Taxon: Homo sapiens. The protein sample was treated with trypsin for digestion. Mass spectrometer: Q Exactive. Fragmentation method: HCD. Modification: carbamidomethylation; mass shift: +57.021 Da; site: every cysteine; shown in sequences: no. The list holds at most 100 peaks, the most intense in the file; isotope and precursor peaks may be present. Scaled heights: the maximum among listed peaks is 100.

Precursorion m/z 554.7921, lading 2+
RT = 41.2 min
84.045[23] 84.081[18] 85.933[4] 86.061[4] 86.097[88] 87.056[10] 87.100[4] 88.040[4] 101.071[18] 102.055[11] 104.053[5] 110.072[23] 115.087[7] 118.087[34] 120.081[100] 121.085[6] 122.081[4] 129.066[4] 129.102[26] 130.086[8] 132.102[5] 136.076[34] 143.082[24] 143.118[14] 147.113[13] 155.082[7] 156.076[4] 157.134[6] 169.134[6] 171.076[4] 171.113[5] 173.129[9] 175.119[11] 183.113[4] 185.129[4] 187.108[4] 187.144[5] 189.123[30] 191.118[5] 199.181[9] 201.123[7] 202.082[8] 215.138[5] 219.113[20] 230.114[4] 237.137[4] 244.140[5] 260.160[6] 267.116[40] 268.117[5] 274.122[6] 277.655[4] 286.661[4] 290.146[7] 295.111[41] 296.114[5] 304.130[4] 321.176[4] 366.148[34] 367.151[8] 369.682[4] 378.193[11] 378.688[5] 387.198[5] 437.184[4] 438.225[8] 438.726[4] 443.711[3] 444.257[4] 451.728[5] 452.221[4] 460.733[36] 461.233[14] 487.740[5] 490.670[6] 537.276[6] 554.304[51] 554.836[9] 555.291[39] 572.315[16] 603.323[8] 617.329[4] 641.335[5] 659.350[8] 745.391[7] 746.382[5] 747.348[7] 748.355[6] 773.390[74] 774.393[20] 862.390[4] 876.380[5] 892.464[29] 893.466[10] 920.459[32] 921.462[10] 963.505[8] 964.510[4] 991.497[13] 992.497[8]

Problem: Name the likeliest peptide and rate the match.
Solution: SRVTQSNFAV (99%)

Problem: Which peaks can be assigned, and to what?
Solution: Imm-Q-NH3 84.045 | Imm-N 87.056 | Imm-Q 101.071 | y1 118.087 | Imm-F 120.081 | Imm-F M+1 121.085 | y2-H2O 171.113 | y2 189.123 | b2 244.140 | b5-H2O^2+ 277.655 | b5^2+ 286.661 | b6-H2O^2+ 321.176 | b7-H2O^2+ 378.193 | b7-NH3^2+ 378.688 | b7^2+ 387.198 | b4 444.257 | b8-H2O^2+ 451.728 | b8-NH3^2+ 452.221 | b8^2+ 460.733 | b8^2+ M+1 461.233 | b9-NH3^2+ 487.740 | b5 572.315 | b6-H2O 641.335 | b6 659.350 | a7 745.391 | b7 773.390 | b7 M+1 774.393 | a8 892.464 | a8 M+1 893.466 | b8 920.459 | b8 M+1 921.462 | a9 963.505 | a9 M+1 964.510 | b9 991.497 | b9 M+1 992.497

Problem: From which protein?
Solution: Non-selective voltage-gated ion channel VDAC1 (VDAC1, P21796), residues 162 to 171.

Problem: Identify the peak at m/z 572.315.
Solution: m/z 572.315 represents b5, namely the first 5 residues (SRVTQ), charge 1+.

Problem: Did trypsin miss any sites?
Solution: Missed after R2; count 1.